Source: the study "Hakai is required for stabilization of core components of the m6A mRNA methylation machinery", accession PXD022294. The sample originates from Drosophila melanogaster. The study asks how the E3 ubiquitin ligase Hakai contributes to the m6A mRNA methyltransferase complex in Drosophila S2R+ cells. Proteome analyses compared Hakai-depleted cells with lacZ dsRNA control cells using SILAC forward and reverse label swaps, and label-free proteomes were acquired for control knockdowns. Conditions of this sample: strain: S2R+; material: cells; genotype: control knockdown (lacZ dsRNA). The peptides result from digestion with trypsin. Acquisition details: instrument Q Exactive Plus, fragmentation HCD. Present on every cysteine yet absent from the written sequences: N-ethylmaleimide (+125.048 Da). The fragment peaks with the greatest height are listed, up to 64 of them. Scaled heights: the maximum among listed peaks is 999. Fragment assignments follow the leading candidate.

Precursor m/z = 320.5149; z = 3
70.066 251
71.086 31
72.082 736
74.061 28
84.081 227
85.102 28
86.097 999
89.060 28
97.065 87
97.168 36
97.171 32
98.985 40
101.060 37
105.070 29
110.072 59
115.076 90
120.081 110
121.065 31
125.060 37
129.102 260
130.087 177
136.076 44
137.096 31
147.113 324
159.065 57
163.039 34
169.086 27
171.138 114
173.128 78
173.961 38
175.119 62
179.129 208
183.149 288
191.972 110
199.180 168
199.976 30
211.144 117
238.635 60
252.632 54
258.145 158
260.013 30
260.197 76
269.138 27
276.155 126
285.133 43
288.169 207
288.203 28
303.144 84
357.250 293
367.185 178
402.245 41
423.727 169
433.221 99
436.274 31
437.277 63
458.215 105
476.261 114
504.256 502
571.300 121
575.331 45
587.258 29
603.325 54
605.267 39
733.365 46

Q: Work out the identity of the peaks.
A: 147.113 [y1] | 74.061 [y1++] | 276.155 [y2] | 733.365 [y5] | 367.185 [y5++] | 423.727 [y6++] | 129.102 [y1-H2O] | 130.087 [y1-NH3] | 258.145 [y2-H2O] | 199.180 [a2] | 458.215 [internal WRD] | 571.300 [internal LWRD] | 587.258 [internal WRDE] | 84.081 [imm(K-NH3)] | 86.097 [imm(L/I)]

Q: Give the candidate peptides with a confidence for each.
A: LLWRDEK (90%)

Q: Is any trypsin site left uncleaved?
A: 1, after R4.

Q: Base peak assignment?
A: The peak at m/z 86.097 belongs to imm(L/I), i.e. the immonium ion of leucine or isoleucine.

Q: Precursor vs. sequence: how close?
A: Theory gives m/z 320.5151; the error is then -0.8 ppm.